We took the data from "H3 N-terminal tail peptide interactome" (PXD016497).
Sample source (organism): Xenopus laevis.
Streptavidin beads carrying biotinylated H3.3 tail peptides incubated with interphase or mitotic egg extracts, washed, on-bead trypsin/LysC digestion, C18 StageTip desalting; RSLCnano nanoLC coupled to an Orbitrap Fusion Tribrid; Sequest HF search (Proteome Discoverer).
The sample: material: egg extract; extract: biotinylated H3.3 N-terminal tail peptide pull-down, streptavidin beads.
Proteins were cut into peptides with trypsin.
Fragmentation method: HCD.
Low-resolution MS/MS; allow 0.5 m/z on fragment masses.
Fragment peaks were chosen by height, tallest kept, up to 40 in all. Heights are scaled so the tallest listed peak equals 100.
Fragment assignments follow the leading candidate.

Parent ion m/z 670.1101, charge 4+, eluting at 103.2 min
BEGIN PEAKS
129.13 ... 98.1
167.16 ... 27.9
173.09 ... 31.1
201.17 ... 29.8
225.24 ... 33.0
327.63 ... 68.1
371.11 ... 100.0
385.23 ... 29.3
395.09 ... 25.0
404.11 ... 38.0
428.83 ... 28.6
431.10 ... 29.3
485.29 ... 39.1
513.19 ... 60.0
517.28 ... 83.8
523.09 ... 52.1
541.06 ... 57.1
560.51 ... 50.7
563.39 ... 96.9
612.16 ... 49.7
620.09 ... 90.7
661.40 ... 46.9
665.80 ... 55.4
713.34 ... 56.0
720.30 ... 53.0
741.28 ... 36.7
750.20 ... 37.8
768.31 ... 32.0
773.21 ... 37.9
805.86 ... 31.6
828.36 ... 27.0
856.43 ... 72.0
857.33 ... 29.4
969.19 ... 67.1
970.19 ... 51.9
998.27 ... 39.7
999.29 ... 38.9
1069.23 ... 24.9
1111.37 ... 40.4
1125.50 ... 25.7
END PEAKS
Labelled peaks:
404.11 y3 +QTR
517.28 y4 +L
327.63 y5++ +H
741.28 y6 +S
856.43 y7 +D
428.83 y7++
485.29 y8++ +L
1125.50 y10 +GV
563.39 y10++
560.51 y15+++
1069.23 y19++
713.34 y19+++
541.06 b5
612.16 b6 +A
998.27 b9 +KEE
1111.37 b10 +I
805.86 b15++
395.09 b4-H2O
371.11 y6++ or b7++
523.09 b5-H2O or y14+++
720.30 b13++ or y13++
665.80 prec-H2O++++
857.33 y7 isotope
Leading candidate: [Gln->pyro-Glu]-QATEQAKEEIKTVLGVLDSHLQTR (firm, 99%)
Modified residues: cyclisation to pyroglutamate on the N-terminus
Explained intensity: 60%
Bonds covered: 12 of 23
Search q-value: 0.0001
Neutral mass: 2676.411 Da
Stretches of unproven order: Q1-Q5, K7-E9, K11-L14, Q22-R24